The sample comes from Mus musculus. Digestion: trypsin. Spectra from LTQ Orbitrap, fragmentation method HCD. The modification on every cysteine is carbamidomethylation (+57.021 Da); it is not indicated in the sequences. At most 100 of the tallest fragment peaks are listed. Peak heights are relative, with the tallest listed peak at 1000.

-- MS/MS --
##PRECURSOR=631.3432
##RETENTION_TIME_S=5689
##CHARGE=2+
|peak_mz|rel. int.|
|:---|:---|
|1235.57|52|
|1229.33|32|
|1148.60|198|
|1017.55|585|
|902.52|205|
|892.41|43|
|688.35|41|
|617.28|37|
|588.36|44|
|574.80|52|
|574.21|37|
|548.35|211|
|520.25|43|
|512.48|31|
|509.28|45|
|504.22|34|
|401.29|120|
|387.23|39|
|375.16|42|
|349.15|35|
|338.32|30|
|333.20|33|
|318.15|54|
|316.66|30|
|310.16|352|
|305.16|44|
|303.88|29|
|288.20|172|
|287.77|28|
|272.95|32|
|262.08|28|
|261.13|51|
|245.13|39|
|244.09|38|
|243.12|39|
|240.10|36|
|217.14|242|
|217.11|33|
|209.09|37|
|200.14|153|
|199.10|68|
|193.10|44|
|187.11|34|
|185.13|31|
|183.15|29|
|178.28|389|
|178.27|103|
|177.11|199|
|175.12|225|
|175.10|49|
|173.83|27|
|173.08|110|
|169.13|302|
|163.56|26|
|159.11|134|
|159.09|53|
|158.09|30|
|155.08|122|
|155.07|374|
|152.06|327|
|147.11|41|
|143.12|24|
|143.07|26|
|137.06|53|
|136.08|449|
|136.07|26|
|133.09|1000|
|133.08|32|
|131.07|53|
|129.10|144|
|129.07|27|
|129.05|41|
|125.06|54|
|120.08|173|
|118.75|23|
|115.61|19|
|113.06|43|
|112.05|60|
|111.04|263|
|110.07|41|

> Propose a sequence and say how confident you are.
1. LMDK(+226.08)FLIR, 90%

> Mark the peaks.
immonium F at 120.08; y(1)-NH3+ at 158.09; y(1)+ at 175.12; a(2)+ at 217.14; b(2)+ at 245.13; y(2)+ at 288.20; b(4)-NH3++ at 349.15; y(3)+ at 401.29; y(6)++ at 509.28; y(4)+ at 548.35; y(7)++ at 574.80; internal DK(+226.08)F at 617.28; y(5)+ at 902.52; y(6)+ at 1017.55; y(7)+ at 1148.60

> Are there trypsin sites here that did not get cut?
None present.

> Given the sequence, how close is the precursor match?
The computed m/z is 631.3434; the error is therefore -0.3 ppm.